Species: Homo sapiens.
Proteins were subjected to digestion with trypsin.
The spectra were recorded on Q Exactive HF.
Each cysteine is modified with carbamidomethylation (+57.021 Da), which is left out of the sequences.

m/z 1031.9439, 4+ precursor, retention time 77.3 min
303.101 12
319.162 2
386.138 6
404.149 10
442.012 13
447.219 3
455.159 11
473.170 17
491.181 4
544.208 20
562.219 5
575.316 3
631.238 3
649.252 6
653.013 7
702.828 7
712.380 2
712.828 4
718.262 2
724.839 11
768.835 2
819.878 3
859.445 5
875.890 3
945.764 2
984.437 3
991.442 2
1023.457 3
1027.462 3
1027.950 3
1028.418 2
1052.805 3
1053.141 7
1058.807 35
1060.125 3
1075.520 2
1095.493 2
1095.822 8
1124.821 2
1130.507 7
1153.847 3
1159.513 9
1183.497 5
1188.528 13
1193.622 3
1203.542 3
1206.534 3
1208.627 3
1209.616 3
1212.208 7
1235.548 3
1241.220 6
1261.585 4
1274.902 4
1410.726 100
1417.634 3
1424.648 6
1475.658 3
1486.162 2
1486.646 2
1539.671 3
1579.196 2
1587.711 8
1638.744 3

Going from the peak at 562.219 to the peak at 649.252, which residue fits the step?
Spacing 87.033 -> serine (S), residue mass 87.032.

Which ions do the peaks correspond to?
y27+++ (1058.807), b5-H2O (544.208), b4-H2O (473.170), y31+++ (1188.528), b2 (303.101), b3 (404.149), y30+++ (1159.513), y27++ (1587.711), y29+++ (1130.507), y32+++ (1212.208), b3-H2O (386.138), b6 (649.252), y33+++ (1241.220), y12 (1424.648), b5 (562.219), y7 (859.445), y12++ (712.828), y11 (1261.585), b4 (491.181), y34+++ (1274.902), b6-H2O (631.238), y24++ (1417.634), y4 (447.219), y5 (575.316), y14++ (819.878), y13 (1539.671), y14 (1638.744), y20++ (1203.542), y27-NH3++ (1579.196), y9 (1075.520), y3 (319.162), y6 (712.380)

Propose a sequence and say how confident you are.
(ac)-METSASSSQPQDNSQVHRETEDVDYGETDFHKQDGK
Confidence in the match: 99%

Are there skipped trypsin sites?
Cleavage did not occur after R18 and K32; the total is 2.

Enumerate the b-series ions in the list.
b2, b3, b4, b5 and b6.

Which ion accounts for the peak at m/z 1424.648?
Assignment for m/z 1424.648: y12, i.e. the last 12 residues (YGETDFHKQDGK), charge 1+.